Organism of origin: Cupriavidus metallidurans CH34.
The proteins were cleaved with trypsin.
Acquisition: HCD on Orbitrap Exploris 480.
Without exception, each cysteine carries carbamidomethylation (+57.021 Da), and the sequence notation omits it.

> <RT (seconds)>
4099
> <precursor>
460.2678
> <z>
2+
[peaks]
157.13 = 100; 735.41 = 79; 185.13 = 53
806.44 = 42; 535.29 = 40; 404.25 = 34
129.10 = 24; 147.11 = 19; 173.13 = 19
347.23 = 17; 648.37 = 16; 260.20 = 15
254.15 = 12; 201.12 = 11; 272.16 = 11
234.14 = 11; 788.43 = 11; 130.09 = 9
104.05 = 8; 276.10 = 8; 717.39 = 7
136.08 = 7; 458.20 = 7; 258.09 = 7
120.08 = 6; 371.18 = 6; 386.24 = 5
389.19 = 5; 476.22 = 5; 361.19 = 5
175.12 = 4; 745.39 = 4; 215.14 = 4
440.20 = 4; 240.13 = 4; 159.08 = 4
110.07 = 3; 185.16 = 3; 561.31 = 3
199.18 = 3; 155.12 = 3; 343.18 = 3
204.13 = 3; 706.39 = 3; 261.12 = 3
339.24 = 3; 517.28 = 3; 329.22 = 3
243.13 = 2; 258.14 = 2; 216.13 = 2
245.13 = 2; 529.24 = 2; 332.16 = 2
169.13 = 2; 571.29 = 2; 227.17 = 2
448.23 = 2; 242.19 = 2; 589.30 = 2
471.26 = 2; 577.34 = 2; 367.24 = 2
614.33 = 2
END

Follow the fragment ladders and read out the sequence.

The precursor at m/z 460.2678, charge 2+, has a neutral mass of 918.521 Da.

y series, reading in from the C-terminus, initial value water plus a proton (19.018):
y1 147.11: +128.09 = K
y2 260.20: +113.09 = L/I
y3 347.23: +87.03 = S
y4 404.25: +57.02 = G
y5 535.29: +131.04 = M
y6 648.37: +113.08 = L/I
y7 735.41: +87.04 = S
y8 806.44: +71.03 = A
Going from the last y ion to the whole peptide (MH+): 113.09 = L/I

We read the b series from the N-terminus, starting from a proton (1.007):
b2 185.13: +184.12 = possibly A + L/I
b3 272.16: +87.03 = S

The match is the peptide LASLMGSLK. Its calculated mass is 918.521 Da. Telling L from I takes more than these masses.

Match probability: 0.99
Marked peaks: immonium M 104.05; y(1)-H2O 129.10; y(1)-NH3 130.09; y(1) 147.11; a(2) 157.13; internal-AS 159.08; internal-SL-CO 173.13; b(2) 185.13; internal-SL 201.12; internal-GSL-H2O 240.13; y(2)-H2O 242.19; internal-LM 245.13; b(3)-H2O 254.15; internal-MGS-H2O 258.09; internal-GSL 258.14; y(2) 260.20; b(3) 272.16; internal-MGS 276.10; y(3)-H2O 329.22; internal-SLM 332.16; y(3) 347.23; b(4)-H2O 367.24; y(4)-H2O 386.24; internal-SLMG 389.19; y(4) 404.25; y(5)-H2O 517.28; y(5) 535.29; y(6) 648.37; y(7)-H2O 717.39; y(7) 735.41; y(8)-H2O 788.43; y(8) 806.44